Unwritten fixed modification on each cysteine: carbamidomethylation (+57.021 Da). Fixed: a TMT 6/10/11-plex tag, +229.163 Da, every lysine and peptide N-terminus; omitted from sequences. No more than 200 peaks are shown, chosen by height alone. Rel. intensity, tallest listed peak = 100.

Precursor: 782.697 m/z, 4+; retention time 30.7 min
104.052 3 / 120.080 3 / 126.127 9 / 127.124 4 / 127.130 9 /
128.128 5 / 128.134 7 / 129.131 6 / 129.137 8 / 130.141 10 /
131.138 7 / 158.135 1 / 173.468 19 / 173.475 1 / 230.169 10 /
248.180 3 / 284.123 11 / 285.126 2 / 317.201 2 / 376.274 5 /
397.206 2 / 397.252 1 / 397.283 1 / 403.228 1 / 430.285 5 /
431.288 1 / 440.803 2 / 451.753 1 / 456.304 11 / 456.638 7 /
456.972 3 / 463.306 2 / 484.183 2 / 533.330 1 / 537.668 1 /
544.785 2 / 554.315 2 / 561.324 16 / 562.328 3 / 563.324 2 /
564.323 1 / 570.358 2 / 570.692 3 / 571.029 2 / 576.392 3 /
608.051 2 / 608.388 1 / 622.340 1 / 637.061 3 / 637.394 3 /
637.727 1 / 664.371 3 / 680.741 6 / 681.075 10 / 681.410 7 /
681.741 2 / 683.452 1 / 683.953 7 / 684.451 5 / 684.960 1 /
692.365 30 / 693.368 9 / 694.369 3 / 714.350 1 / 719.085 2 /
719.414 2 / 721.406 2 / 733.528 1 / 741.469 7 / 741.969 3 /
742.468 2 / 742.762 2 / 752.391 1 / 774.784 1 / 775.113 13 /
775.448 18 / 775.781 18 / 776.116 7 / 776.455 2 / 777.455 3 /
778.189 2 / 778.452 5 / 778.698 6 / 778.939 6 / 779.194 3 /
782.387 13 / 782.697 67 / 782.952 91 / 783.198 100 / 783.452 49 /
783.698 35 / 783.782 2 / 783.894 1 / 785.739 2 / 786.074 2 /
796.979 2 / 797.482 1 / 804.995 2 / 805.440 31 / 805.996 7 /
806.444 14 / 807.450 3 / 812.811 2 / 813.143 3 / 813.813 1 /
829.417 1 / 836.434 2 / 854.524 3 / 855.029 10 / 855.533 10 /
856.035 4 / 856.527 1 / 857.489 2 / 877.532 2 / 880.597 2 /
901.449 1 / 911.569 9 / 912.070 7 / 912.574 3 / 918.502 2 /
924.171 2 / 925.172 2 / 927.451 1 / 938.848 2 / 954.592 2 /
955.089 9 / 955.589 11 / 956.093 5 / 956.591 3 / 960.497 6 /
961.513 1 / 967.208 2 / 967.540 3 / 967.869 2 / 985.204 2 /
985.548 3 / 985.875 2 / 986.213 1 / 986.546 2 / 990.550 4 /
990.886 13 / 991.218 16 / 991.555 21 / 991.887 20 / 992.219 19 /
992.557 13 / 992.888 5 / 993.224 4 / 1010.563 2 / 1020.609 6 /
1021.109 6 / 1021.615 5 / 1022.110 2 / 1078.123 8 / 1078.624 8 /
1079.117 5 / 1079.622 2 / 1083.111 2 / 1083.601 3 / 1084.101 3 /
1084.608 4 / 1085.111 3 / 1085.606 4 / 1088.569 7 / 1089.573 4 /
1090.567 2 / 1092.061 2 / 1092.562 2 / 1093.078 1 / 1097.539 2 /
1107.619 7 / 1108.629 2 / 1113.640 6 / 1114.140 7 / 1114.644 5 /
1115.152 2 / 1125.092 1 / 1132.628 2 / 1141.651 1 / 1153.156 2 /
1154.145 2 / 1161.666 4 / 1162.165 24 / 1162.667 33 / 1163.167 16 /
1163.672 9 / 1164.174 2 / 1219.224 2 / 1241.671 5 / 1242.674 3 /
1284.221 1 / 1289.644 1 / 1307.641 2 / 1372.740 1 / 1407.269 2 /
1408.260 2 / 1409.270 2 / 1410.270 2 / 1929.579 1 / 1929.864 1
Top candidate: SLMMLPADMSLVQDKEFKK [99%]
PTMs: only the fixed ones | Molecular formula: C129[13C]16H243N27[15N]4O37S3 | Share of listed intensity explained: 67% | Backbone bonds with an ion: 16 of 18 | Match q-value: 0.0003 | Species: Chaetomium thermophilum | Precursor neutral mass: 3126.759 Da
Identified fragments: immonium M at 104.05 | immonium F at 120.08 | reporter at 126.13 | reporter at 127.12 | reporter at 127.13 | reporter at 128.13 | reporter at 128.13 | reporter at 129.13 | reporter at 129.14 | reporter at 130.14 | reporter at 131.14 | whole tag at 230.17 | internal PAD at 284.12 | internal PAD 13C at 285.13 | b1 at 317.20 | y1 at 376.27 | internal LPAD at 397.21 | b2 at 430.29 | b2 13C at 431.29 | y3^2 at 440.80 | y5^3 at 456.30 | y5^3 13C at 456.64 | y5^3 13C2 at 456.97 | a3 at 533.33 | b3 at 561.32 | b3 13C at 562.33 | y8^3 at 570.36 | y8^3 13C at 570.69 | y8^3 13C2 at 571.03 | y9^3 at 608.05 | y9^3 13C at 608.39 | y10^3 at 637.06 | y10^3 13C at 637.39 | y10^3 13C2 at 637.73 | a4 at 664.37 | y11^3 at 680.74 | y11^3 13C at 681.08 | y11^3 13C2 at 681.41 | y11^3 13C3 at 681.74 | y5^2 at 683.95 | y5^2 13C at 684.45 | b4 at 692.37 | b4 13C at 693.37 | b4 13C2 at 694.37 | y12^3 at 719.09 | y12^3 13C at 719.41 | y2 at 733.53 | y6^2 at 741.47 | y6^2 13C at 741.97 | y6^2 13C2 at 742.47 | y13^3 at 742.76 | y14^3 at 775.11 | y14^3 13C at 775.45 | y14^3 13C2 at 775.78 | y14^3 13C3 at 776.12 | precursor-18^4 at 778.19 | precursor^4 at 782.70 | precursor^4 13C at 782.95 | precursor^4 13C2 at 783.20 | precursor^4 13C3 at 783.45 | y7-17^2 at 796.98 | y7-17^2 13C at 797.48 | y15^3 at 812.81 | y15^3 13C at 813.14 | y8^2 at 855.03 | y8^2 13C at 855.53 | y8^2 13C2 at 856.04 | y3 at 880.60 | y9^2 at 911.57 | y9^2 13C at 912.07 | y9^2 13C2 at 912.57 | y10^2 at 955.09 | y10^2 13C at 955.59 | y10^2 13C2 at 956.09 | y10^2 13C3 at 956.59 | y11^2 at 1020.61 | y11^2 13C at 1021.11 | y11^2 13C2 at 1021.62 | y11^2 13C3 at 1022.11 | y12^2 at 1078.12 | y12^2 13C at 1078.62 | y12^2 13C2 at 1079.12 | y12^2 13C3 at 1079.62 | b8 at 1088.57 | b8 13C at 1089.57 | b8 13C2 at 1090.57 | y13^2 at 1113.64 | y13^2 13C at 1114.14 | y13^2 13C2 at 1114.64 | y13^2 13C3 at 1115.15 | y14-18^2 at 1153.16 | y14^2 at 1162.17 | y14^2 13C at 1162.67 | y14^2 13C2 at 1163.17 | y14^2 13C3 at 1163.67 | y16^2 at 1284.22

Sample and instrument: The specimen is from Thermochaetoides thermophila. Sample details: strain: CGMCC 3.17990; material: mycelium; medium: CCM medium; time: 3 days growth; temperature: 30, 50 and 55 °C mixed in one TMT set; fraction: 18. The proteins had been digested by trypsin. Note that the data were acquired on Q Exactive Plus with HCD fragmentation.